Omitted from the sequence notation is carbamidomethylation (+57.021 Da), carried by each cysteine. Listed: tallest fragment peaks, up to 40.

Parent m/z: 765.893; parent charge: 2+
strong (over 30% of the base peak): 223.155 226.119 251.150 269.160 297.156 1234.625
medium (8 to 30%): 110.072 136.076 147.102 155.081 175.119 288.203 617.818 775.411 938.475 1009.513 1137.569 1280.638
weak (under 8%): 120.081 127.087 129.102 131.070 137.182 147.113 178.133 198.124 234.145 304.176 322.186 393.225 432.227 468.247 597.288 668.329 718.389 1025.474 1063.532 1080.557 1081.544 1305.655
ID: HLAAIEEVAEYASK (confidence 0.99)
Modifications: none
Elemental formula: C68H107N17O23
Monoisotopic mass: 1529.7726 Da
Bond coverage: 9 of 13
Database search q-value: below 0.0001
Protein: Dynein axonemal heavy chain 7 (CHLRE_05g244250v5, A0A2K3DSC5)
Position in protein: 1166-1179
Species: Chlamydomonas reinhardtii
Observed mass: 1529.771 Da
Order not fixed by the main ion series: H1-L2, E6-V8, Y11-A12
Fragment matches: 147.11 = y1+, 234.15 = y2+, 468.25 = y4+, 597.29 = y5+, 668.33 = y6+, 1025.47 = y9+, 1280.64 = y12+, 251.15 = b2+, 322.19 = b3+, 393.23 = b4+, 1063.53 = b10+, 129.10 = y1-H2O+, 304.18 = b3-H2O+, 223.16 = a2+, 110.07 = imm H, 136.08 = imm Y
Probable second peptide in the scan: PGAAPGAAYGMAVELR/2 at m/z 765.89, with 155.08 = b2+, 175.12 = y1+, 226.12 = b3+, 288.20 = y2+, 297.16 = b4+, 718.39 = y6+, 775.41 = y7+, 938.48 = y8+, 1009.51 = y9+, 1080.56 = y10+, 1137.57 = y11+, 1234.63 = y12+, 1305.66 = y13+

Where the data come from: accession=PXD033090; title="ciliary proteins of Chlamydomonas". Material from Chlamydomonas reinhardtii was analysed. The sample: strain: 21gr (CC-1690, mt+); genotype: wild type; material: cilia. The protease used was trypsin. How were the spectra acquired? On Q Exactive HF, using HCD.